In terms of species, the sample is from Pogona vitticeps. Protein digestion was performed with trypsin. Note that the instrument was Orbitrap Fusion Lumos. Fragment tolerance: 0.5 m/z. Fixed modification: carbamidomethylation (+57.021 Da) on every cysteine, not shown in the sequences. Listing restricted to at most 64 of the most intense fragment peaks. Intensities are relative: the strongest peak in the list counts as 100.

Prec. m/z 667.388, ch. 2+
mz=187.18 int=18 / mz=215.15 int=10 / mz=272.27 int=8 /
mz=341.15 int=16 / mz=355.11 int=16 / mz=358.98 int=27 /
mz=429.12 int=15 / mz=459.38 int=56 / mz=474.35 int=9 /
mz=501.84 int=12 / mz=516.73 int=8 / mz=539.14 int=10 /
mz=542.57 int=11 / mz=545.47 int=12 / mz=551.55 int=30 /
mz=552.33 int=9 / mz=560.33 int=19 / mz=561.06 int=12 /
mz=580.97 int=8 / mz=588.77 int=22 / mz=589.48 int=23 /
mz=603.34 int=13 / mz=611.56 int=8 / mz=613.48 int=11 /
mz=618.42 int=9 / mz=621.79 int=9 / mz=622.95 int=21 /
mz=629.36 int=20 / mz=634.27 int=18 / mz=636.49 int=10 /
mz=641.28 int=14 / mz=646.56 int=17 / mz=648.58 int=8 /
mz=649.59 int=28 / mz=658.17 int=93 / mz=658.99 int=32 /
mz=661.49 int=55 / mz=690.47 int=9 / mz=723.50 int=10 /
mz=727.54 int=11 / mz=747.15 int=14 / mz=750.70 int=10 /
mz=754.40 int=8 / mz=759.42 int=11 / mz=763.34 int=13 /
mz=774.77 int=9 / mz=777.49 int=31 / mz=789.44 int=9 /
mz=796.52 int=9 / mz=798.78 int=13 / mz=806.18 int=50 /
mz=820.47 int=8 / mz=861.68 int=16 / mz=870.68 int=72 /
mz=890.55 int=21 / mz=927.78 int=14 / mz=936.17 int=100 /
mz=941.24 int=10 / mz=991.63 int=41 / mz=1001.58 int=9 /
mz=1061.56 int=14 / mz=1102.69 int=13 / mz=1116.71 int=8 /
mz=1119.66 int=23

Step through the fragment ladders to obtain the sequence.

At charge 2+, a precursor m/z of 667.388 gives a neutral mass of 1332.761 Da.

Beginning at water plus a proton (19.018), read the y ions from the C-terminus:
y 474.35: +455.33 = a gap, not read here
y 603.34: +128.99 = E
y 690.47: +87.13 = S
y 777.49: +87.02 = S
y 890.55: +113.06 = L/I
y 991.63: +101.08 = T
y 1119.66: +128.03 = K/Q
Gap from the last y ion to MH+: 214.11 = a gap that may be D + V, or L/I + T (this step gives no order)

b ions in order from the N-terminus, measured from a proton (1.007):
b2 215.15: +214.14 = a gap that may be D + V, or L/I + T (this step gives no order)
b 1116.71: +901.56 = a gap, not read here
Subtract the last b ion from the whole peptide (MH+, less water): 199.05 = a gap that may be A + K/Q (this step gives no order)

Across the two ladders, b 1116.71 to the complement of y 474.35: 256.28 = possibly K/Q + K/Q

Sequence with mass gaps: {214.14}(K/Q)TLSSE{256.28}{199.05}. Any L could be I.

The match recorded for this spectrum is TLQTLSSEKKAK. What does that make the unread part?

214.14: TL, 214.132 by calculation
256.28: KK, 256.190 by calculation
199.05: AK, 199.132 by calculation
The peptide's calculated mass is 1332.761 Da.

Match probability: 99%
Explained peaks:
474.35  y4
603.34  y5 +E
690.47  y6 +S
777.49  y7 +S
890.55  y8 +L
991.63  y9 +T
1119.66  y10 +Q
560.33  y10++
215.15  b2 +TL
1116.71  b10
759.42  y7-H2O
187.18  a2
658.17  precursor-H2O++